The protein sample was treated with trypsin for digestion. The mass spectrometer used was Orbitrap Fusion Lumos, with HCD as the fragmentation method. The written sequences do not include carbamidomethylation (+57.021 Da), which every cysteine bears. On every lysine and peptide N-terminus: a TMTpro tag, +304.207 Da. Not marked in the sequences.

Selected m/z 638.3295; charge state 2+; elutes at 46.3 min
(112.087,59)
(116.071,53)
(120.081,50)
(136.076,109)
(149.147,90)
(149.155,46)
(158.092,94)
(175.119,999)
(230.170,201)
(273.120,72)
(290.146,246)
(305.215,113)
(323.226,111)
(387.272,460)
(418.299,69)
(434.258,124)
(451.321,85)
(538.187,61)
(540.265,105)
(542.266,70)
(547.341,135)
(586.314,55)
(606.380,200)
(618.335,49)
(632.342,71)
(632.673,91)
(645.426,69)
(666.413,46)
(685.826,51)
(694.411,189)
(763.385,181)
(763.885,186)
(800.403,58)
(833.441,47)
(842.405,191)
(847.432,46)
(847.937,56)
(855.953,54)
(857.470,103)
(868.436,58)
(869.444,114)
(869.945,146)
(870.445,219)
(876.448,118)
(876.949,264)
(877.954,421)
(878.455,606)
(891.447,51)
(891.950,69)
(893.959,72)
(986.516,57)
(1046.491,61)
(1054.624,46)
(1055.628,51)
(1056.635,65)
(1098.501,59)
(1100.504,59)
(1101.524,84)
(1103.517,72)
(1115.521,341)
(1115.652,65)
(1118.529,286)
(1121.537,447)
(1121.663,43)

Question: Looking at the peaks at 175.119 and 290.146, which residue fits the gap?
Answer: The residue matching the gap of 115.027 is aspartate (D), residue mass 115.027.

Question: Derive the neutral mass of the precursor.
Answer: Computed: 1274.644 Da. Method: (m/z − 1.00728) × 2.

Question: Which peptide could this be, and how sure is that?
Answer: ELFYEDR
Confidence in the match: very high, 99%

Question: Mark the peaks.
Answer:
175.119: y1 +R
290.146: y2 +D
842.405: y6
434.258: b1 +E
547.341: b2 +L
694.411: b3 +F
857.470: b4 +Y
986.516: b5 +E
158.092: y1-NH3
273.120: y2-NH3
666.413: a3
112.087: Imm-R-NH3
120.081: Imm-F
136.076: Imm-Y
305.215: cleaved tag

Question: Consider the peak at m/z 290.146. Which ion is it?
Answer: The peak at m/z 290.146 is y2: the last 2 residues (DR), charge 1+.

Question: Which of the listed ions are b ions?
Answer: b1, b2, b3, b4 and b5.

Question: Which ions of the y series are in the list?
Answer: y1, y2 and y6.

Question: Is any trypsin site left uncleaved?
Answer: No site was missed.